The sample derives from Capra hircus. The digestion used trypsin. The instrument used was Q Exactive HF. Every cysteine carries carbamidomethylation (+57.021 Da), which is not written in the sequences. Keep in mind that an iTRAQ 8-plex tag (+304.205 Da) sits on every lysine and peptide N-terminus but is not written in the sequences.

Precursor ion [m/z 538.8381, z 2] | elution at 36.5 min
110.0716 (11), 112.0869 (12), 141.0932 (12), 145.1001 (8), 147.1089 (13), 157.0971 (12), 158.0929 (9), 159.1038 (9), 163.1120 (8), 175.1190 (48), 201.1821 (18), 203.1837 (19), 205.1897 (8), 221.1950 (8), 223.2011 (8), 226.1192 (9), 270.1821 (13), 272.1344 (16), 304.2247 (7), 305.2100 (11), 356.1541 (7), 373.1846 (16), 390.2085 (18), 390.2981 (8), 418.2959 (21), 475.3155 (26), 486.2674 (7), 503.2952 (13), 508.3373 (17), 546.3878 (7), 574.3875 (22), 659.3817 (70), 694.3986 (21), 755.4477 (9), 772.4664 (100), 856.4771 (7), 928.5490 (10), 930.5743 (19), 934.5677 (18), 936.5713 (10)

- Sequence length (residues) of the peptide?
  A total of 7 residues.

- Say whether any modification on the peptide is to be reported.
  The answer is no.

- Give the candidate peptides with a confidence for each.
  IGVITNR, 98%

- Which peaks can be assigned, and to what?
  659.3817 y6, 175.1190 y1, 475.3155 b2, 574.3875 b3, 418.2959 b1, 390.2085 y3, 272.1344 y2-NH3, 373.1846 y3-NH3, 270.1821 int. GVI, 503.2952 y4, 112.0869 imm. R-NH3, 157.0971 int. GV, 305.2100 cleaved tag, 158.0929 y1-NH3, 390.2981 a1, 546.3878 a3, 486.2674 y4-NH3

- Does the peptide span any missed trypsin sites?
  Zero missed sites.